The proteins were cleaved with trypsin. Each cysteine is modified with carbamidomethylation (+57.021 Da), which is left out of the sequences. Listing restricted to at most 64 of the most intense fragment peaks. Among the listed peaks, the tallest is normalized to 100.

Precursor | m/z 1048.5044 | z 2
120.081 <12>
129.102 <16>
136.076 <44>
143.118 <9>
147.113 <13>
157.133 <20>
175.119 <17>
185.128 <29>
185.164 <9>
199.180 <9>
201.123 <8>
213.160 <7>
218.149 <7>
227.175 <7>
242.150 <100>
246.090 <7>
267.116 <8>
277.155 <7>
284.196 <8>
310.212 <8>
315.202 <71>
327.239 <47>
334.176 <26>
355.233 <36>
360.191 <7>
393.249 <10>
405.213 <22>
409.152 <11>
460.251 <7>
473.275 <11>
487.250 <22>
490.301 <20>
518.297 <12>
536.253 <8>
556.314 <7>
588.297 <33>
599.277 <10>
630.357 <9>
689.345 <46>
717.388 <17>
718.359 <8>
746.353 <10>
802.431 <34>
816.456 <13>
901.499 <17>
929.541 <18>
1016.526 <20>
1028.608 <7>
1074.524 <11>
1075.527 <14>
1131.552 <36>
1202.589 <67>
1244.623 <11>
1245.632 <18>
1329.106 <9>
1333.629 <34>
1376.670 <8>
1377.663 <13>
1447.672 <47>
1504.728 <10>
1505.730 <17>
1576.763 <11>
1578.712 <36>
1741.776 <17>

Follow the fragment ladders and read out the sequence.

The precursor appears at m/z 1048.5044 with charge 2+; its neutral mass is 2094.994 Da.

In the y series, reading runs from the C-terminus and begins at water plus a proton (19.018):
y1 147.113: +128.095 = K
y2 218.149: +71.036 = A
y3 315.202: +97.053 = P
y5 487.250: +172.048 = maybe D + G; order not shown
y6 588.297: +101.047 = T
y7 689.345: +101.048 = T
y8 802.431: +113.086 = L/I
y9 901.499: +99.068 = V
y10 1016.526: +115.027 = D
y11 1131.552: +115.026 = D
y12 1202.589: +71.037 = A
y13 1333.629: +131.040 = M
y14 1447.672: +114.043 = N
y15 1578.712: +131.040 = M
y16 1741.776: +163.064 = Y
Whole peptide (MH+) minus the last y ion: 354.23 = an open gap

We read the b series from the N-terminus, starting from a proton (1.007):
b2 185.128: +184.121 = maybe A + L/I; order not shown
b3 242.150: +57.022 = G
b4 355.233: +113.083 = L/I
b5 518.297: +163.064 = Y

These singly charged ions give only part of the sequence: (184.121 Da)GLYMNMADDVLTT(172.048 Da)PAK. Any L could be I.

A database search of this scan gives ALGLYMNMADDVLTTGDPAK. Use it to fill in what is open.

AL accounts for the 184.121 gap (calc. 184.121).
GD accounts for the 172.048 gap (calc. 172.048).
Calculated mass 2094.997 Da; observed 2094.994 Da.

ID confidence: 0.99
Peak assignments: 147.11 y1; 218.15 y2; 315.20 y3; 487.25 y5; 588.30 y6; 689.35 y7; 802.43 y8; 901.50 y9; 1016.53 y10; 1131.55 y11; 1202.59 y12; 1333.63 y13; 1447.67 y14; 1578.71 y15; 1741.78 y16; 185.13 b2; 242.15 b3; 355.23 b4; 518.30 b5; 129.10 y1-H2O; 201.12 y2-NH3; 746.35 b7-NH3; 157.13 a2; 327.24 a4; 490.30 a5; 185.16 VL-CO internal; 213.16 VL internal; 246.09 MN internal; 277.16 LY internal; 284.20 LGL internal; 334.18 GLY internal; 409.15 YMN internal; 136.08 imm Y